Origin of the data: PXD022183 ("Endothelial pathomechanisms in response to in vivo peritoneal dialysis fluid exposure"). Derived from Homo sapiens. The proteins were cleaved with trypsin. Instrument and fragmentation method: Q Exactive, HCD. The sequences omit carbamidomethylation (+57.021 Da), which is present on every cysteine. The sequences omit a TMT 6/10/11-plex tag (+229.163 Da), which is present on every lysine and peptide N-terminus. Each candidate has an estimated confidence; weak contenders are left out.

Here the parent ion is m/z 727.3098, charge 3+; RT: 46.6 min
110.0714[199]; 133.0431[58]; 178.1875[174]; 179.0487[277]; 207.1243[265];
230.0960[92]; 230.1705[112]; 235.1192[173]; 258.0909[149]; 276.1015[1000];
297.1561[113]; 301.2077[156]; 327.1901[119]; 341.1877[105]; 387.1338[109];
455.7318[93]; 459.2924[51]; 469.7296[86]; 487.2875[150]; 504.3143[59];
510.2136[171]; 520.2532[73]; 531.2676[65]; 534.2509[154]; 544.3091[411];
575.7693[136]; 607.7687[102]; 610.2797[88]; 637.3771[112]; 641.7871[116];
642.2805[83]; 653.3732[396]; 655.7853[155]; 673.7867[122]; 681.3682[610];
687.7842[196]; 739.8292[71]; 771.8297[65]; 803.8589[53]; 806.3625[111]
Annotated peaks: 179.0487 [y1]; 276.1015 [y2]; 510.2136 [y4]; 806.3625 [y7]; 301.2077 [b1]; 487.2875 [b2]; 544.3091 [b3]; 681.3682 [b4]; 341.1877 [b4²⁺]; 469.7296 [b6²⁺]; 534.2509 [b7²⁺]; 607.7687 [b8²⁺]; 687.7842 [b9²⁺]; 771.8297 [b11²⁺]; 258.0909 [y2-H2O]; 459.2924 [a2]; 653.3732 [a4]; 207.1243 [HP-CO internal]; 235.1192 [HP internal]; 297.1561 [PAQ internal]; 387.1338 [PCE internal]; 531.2676 [PAQPH internal]; 110.0714 [H immonium]; 133.0431 [C(cam) immonium]; 230.1705 [cleaved tag]
Likeliest peptide: AWGHPCEM[+15.9949]CPAQPHPC
Assignment confidence: confident
Molecular formula: C89[13C]4H135N26[15N]O26S4
Error: +0.8 ppm
Cleavages seen: 12 of 15
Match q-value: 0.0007
From protein: Fibrillin-1 (FBN1, P35555)
Location: 216-231
Specificity: one end was not made by the enzyme
Stretches of unproven order: P5-C6, P10-A11, P13-H14